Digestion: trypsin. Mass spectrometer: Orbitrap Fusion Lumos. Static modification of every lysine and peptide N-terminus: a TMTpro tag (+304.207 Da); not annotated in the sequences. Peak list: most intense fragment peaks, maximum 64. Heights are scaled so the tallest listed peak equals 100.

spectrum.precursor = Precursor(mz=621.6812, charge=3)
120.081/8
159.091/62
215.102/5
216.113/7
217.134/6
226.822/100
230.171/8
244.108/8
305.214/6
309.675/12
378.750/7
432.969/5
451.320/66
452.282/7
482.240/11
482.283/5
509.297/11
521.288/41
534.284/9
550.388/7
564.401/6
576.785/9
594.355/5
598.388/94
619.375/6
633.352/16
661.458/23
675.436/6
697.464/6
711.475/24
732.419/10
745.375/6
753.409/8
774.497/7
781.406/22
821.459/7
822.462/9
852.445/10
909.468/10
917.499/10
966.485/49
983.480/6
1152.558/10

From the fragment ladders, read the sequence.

The neutral mass calculated from the precursor m/z 621.6812 and charge 3+ is 1862.022 Da.

y ions in order from the C-terminus, measured from water plus a proton (19.018):
y1 451.320: +432.302 = K(+304.21)
y2 598.388: +147.068 = F
y3 711.475: +113.087 = L/I
What remains between the final y ion and the whole peptide (MH+)? 1151.55 = an unassigned stretch

b ladder, read from the N-terminal end, beginning with a proton (1.007):
b2 521.288: +520.281 = a mass that would fit C + L/I, or D + T, or E + S, after taking off the terminal +304.21
b4 781.406: +260.118 = a mass that would fit L/I + M(+15.99), or P + Y
b5 852.445: +71.039 = A
b6 909.468: +57.023 = G
b7 966.485: +57.017 = G
b8 1152.558: +186.073 = W
MH+ minus water minus the last b ion: 692.46 = an unassigned stretch

Partial sequence: [520.281 Da][260.118 Da]AGGWLFK. L stands for leucine or isoleucine, which have the same mass.

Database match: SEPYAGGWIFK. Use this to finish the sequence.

- [+304.2071]-SE: calculated 520.282, observed 520.281
- PY: calculated 260.116, observed 260.118
Calculated mass 1862.022 Da; observed 1862.022 Da.

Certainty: almost certain, 99%
Assignments: {"120.081": "immonium F", "159.091": "immonium W", "216.113": "internal GW-CO", "244.108": "internal GW", "305.214": "intact tag", "451.320": "y1", "521.288": "b2", "598.388": "y2", "711.475": "y3", "753.409": "a4", "781.406": "b4", "852.445": "b5", "909.468": "b6", "966.485": "b7", "1152.558": "b8"}